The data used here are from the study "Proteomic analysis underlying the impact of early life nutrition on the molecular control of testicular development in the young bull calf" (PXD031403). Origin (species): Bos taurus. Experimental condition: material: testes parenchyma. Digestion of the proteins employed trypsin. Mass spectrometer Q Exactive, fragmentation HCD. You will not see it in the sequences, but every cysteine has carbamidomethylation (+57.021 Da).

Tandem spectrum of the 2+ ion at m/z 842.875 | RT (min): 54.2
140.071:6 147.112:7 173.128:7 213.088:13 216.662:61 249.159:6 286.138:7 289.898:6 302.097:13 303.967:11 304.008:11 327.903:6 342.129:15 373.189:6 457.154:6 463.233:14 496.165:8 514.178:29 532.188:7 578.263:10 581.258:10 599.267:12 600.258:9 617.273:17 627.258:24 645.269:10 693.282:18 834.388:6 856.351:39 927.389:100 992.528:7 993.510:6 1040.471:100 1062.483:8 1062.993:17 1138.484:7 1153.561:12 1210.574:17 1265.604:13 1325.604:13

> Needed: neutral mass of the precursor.
1683.735 Da, i.e. (m/z − 1.00728) × 2.

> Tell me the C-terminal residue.
K, that is, lysine.

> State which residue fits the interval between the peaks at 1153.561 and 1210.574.
Delta = 57.013; match: glycine (G) (residue mass 57.021).

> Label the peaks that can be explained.
147.11 y1, 213.09 b2-18, 286.14 DGI internal, 302.10 EDG internal, 342.13 b3-18, 457.15 b4-18, 463.23 y4, 514.18 b5-18, 532.19 b5, 578.26 y5, 617.27 a6, 627.26 b6-18, 645.27 b6, 693.28 y6, 856.35 y7, 927.39 y8, 1040.47 y9, 1153.56 y10, 1210.57 y11, 1325.60 y12

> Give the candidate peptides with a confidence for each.
ETEDGIIAYDDCGVK 0.99

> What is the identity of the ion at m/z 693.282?
The signal at m/z 693.282 corresponds to y6, namely the last 6 residues (DDCGVK), charge 1+.

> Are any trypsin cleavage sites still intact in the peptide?
No site was missed.

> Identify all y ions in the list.
y1, y4, y5, y6, y7, y8, y9, y10, y11 and y12.